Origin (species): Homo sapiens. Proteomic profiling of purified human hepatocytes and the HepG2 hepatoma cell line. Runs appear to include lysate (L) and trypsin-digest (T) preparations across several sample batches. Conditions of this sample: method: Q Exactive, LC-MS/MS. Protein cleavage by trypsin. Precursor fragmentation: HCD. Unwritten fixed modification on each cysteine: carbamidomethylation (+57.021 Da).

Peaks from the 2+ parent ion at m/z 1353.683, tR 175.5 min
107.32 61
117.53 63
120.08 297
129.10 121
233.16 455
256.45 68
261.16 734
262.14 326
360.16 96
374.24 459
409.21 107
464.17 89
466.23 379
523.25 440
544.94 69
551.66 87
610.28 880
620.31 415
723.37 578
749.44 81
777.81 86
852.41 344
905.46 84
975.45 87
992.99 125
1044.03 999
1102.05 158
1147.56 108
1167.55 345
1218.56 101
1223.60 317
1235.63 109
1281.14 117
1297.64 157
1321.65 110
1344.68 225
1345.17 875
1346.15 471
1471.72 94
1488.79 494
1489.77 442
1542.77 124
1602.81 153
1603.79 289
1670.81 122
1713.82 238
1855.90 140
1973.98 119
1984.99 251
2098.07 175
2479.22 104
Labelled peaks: 262.14: y2, 409.21: y3, 466.23: y4, 523.25: y5, 610.28: y6, 723.37: y7, 852.41: y8, 1235.63: y12, 1488.79: y14, 1602.81: y15, 1973.98: y18, 1044.03: y19++, 1223.60: y22++, 261.16: b2, 374.24: b3, 620.31: b5, 1218.56: b10, 1471.72: b12, 1542.77: b13, 1670.81: b14, 129.10: y1-H2O, 1147.56: y11-NH3, 1713.82: y16-NH3, 1297.64: b11-H2O, 233.16: a2, 1344.68: prec-H2O++, 1345.17: prec-NH3++, 360.16: int LMD, 120.08: imm(F)
Match: IFLMDLNEQNPRAQALEISGGFDK - 99%
Modifications: none
Formula: C119H188N32O38S
Theoretical neutral mass: 2705.3483 Da
Matched intensity: 74%
Backbone bonds with an ion: 16 of 23
Protein: Serum paraoxonase/lactonase 3 (PON3, Q15166)
Location: 85-108
Protein's organism: Homo sapiens
Observed mass: 2705.351 Da